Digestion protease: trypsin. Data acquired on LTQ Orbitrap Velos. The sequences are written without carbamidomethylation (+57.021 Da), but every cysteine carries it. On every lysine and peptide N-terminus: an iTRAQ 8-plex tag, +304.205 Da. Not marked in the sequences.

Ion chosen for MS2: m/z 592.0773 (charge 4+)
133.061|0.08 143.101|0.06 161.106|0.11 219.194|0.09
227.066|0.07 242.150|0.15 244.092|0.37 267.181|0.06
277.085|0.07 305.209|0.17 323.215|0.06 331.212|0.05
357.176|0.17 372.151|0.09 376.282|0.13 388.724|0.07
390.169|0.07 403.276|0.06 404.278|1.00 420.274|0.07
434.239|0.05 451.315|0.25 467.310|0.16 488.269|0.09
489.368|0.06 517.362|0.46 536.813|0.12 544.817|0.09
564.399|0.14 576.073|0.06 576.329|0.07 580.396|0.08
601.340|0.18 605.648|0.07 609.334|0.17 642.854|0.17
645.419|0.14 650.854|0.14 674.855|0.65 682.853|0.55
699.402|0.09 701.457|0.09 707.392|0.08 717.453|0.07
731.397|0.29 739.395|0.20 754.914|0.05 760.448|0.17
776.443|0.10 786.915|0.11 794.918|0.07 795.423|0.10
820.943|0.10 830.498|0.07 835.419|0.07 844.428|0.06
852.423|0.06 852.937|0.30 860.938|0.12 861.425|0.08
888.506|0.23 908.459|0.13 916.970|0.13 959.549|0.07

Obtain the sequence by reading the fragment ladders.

The precursor ion (m/z 592.0773, charge 4+) has a neutral mass of 2364.280 Da.

The y ions, taken from the C-terminus, build up from water plus a proton (19.018):
y1 451.315: +432.297 = K(+304.21)
y2 564.399: +113.084 = L/I
y3 701.457: +137.058 = H
y4 830.498: +129.041 = E
y5 959.549: +129.051 = E
Taking the last y ion from MH+ leaves 1405.74 = a stretch of undetermined residues

Starting from a proton (1.007), the b series reads from the N-terminus:
b1 404.278: +403.271 = V with the terminal +304.21
b2 517.362: +113.084 = L/I
b3 645.419: +128.057 = Q
b4 760.448: +115.029 = D
b5 888.506: +128.058 = Q

The complement of y 959.549 lies 518.24 from b 888.506: a stretch of undetermined residues

Partial sequence: VLQDQ<gap 518.24>EEHLK. L = Leu or Ile.

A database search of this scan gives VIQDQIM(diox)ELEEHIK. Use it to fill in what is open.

IM(diox)EL accounts for the 518.24 gap (calc. 518.241).
Calculated mass 2364.282 Da; observed 2364.280 Da.

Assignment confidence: probable
Labelled peaks: y1 451.315, y2 564.399, y3 701.457, y4 830.498, y5 959.549, y6^2 536.813, y7^2 601.340, y8^2 682.853, y9^2 739.395, y11^2 860.938, b1 404.278, b2 517.362, b3 645.419, b4 760.448, b5 888.506, y10-17^2 794.918, y11-17^2 852.423, a1 376.282, a2 489.368, internal-IQ 242.150, internal-QD 244.092, internal-IQD 357.176, internal-QDQ 372.151, whole tag 305.209, y10-17^2 M+1 795.423